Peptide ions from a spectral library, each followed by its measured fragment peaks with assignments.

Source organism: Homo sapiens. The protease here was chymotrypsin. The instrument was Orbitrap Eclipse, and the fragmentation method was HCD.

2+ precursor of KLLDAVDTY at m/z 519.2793
974.484 | 143
889.413 | 113
856.472 | 93 = b8
846.382 | 761
800.393 | 89
755.429 | 201 = b7
749.326 | 74
703.343 | 326
665.308 | 129
656.353 | 80
640.404 | 139 = b6
637.316 | 104
620.289 | 150
599.803 | 108
588.311 | 142
541.334 | 135 = b5
489.246 | 105
487.741 | 108
471.227 | 97
470.298 | 88 = b4
423.695 | 151
415.037 | 209
380.145 | 86 = y3-H2O
376.162 | 295
359.028 | 127
358.143 | 145
344.976 | 137
319.141 | 232
306.160 | 95
301.129 | 179
299.062 | 813
283.128 | 144 = y2
281.052 | 127
280.129 | 112
273.135 | 141
263.103 | 88
243.108 | 192
242.185 | 116 = b2
229.118 | 250
227.102 | 90
226.082 | 215
217.135 | 71
217.081 | 101
215.139 | 98
209.055 | 115
201.123 | 117
195.087 | 107
188.070 | 134
184.071 | 72
183.112 | 84
182.081 | 461 = y1
181.563 | 167
175.086 | 166
167.055 | 148
166.086 | 90
165.054 | 247
159.091 | 78
149.045 | 142
143.118 | 93
136.075 | 475 = Y immonium
132.101 | 110
132.077 | 309
129.102 | 999
120.080 | 305
Estimated probability: 0.99

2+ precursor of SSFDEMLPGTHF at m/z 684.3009
1270.603 | 37
1193.525 | 38 = y10
1046.457 | 177 = y9
969.515 | 45
931.433 | 104 = y8
913.423 | 45 = y8-H2O
802.391 | 152 = y7
671.351 | 245 = y6
666.415 | 74
566.210 | 37 = b5
558.267 | 999 = y5
553.301 | 68
548.201 | 60 = b5-H2O
540.255 | 78 = y5-H2O
496.228 | 46
461.214 | 73 = y4
456.282 | 377
454.228 | 92
439.257 | 45
438.271 | 234
437.251 | 63
437.168 | 60 = b4
429.089 | 76
428.286 | 113
411.262 | 50
411.198 | 53
410.277 | 69
404.192 | 49 = y3
397.209 | 70
393.189 | 150 = PGTH internal
392.145 | 81 = FDE internal
376.117 | 63 = DEM internal
369.212 | 36 = LPGT internal
365.193 | 46
359.029 | 108
355.070 | 63
350.133 | 36 = SFD internal
343.198 | 700
342.239 | 110
338.182 | 45
328.224 | 36
326.172 | 103
325.187 | 256
315.203 | 127
308.161 | 74
304.130 | 86 = b3-H2O
303.145 | 210 = y2
298.140 | 107
263.102 | 125
245.077 | 72
242.150 | 39
235.108 | 68
230.113 | 350
229.154 | 534
215.138 | 54
212.103 | 81
207.112 | 41
181.558 | 120
175.071 | 87 = b2
166.086 | 37 = y1
147.076 | 89 = a2
136.075 | 133
129.102 | 56
120.081 | 323 = F immonium
Estimated probability: 0.99

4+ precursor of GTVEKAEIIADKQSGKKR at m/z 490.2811
1017.579 | 137 = y9
975.525 | 103
946.537 | 100 = y8
850.989 | 71 = y15^2
831.517 | 86 = y7
828.445 | 243 = b8
810.429 | 72 = b8-H2O
786.462 | 198 = y14^2
745.896 | 70
722.418 | 374 = y13^2
715.363 | 388 = b7
703.421 | 345 = y6
687.395 | 128 = y12^2 iso1
686.898 | 102 = y12^2
686.396 | 95 = y6-NH3
681.848 | 215
670.372 | 70
653.337 | 117
647.315 | 137
622.379 | 174 = y11^2
619.361 | 166
600.684 | 232 = y16^3
597.304 | 200
586.323 | 110 = b6
575.363 | 367 = y5
571.311 | 73
568.314 | 74 = b6-H2O
567.995 | 89
565.836 | 578 = y10^2
562.318 | 70
561.657 | 196
555.329 | 114
541.331 | 71
524.646 | 184 = y14^3
509.294 | 999 = y9^2
500.783 | 82 = y9-NH3^2
500.287 | 72 = y9-H2O^2
498.788 | 109
488.332 | 102 = y4
488.263 | 87
486.026 | 87 = precursor-NH3^4
485.774 | 65 = precursor-H2O^4
483.254 | 71
473.775 | 324 = y8^2
448.229 | 92
419.995 | 59
416.262 | 317 = y7^2
377.560 | 76 = y10^3
339.865 | 61 = y9^3
329.185 | 71
240.134 | 323 = b3-H2O
229.118 | 75 = VE internal
226.118 | 60
201.123 | 83 = TV internal
182.081 | 87
181.133 | 62
175.118 | 180 = y1
173.128 | 82 = TV-CO internal
159.076 | 123 = b2
143.118 | 79
136.075 | 96
131.081 | 135 = a2
130.049 | 71
129.102 | 536
Estimated probability: 0.99

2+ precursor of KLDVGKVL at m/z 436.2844
801.411 | 31
714.374 | 37
641.399 | 172 = b6
630.389 | 43 = y6
612.372 | 98 = y6-H2O
594.361 | 52
571.352 | 93
568.366 | 63
540.365 | 56
530.332 | 40
517.335 | 70
515.355 | 34 = y5
513.305 | 80 = b5
499.289 | 132
485.308 | 30 = a5
481.279 | 49
466.265 | 35
456.284 | 70 = b4
443.755 | 73
428.289 | 36 = a4
416.287 | 37 = y4
414.236 | 34
404.249 | 40
401.210 | 67
400.222 | 53 = DVGK internal
390.111 | 34
389.240 | 77
386.241 | 63
384.261 | 72 = VGKV internal
371.235 | 34
370.739 | 35 = b7^2
368.229 | 32
366.251 | 32
362.224 | 44 = b7-NH3^2
361.730 | 36 = b7-H2O^2
357.215 | 47 = b3
356.741 | 60
353.218 | 54
340.187 | 35 = b3-NH3
288.083 | 51
285.192 | 65 = VGK internal
257.197 | 60
243.133 | 40
242.187 | 63 = b2
240.135 | 34
231.171 | 67 = y2
224.176 | 29 = b2-H2O
201.123 | 51
200.103 | 32
197.164 | 77
189.123 | 67
186.124 | 293
183.149 | 31
182.081 | 51
181.567 | 57
175.119 | 35
165.055 | 31
157.133 | 41
145.061 | 29
143.118 | 56
136.075 | 124
132.102 | 155 = y1
129.102 | 999
120.080 | 113
Estimated probability: 0.99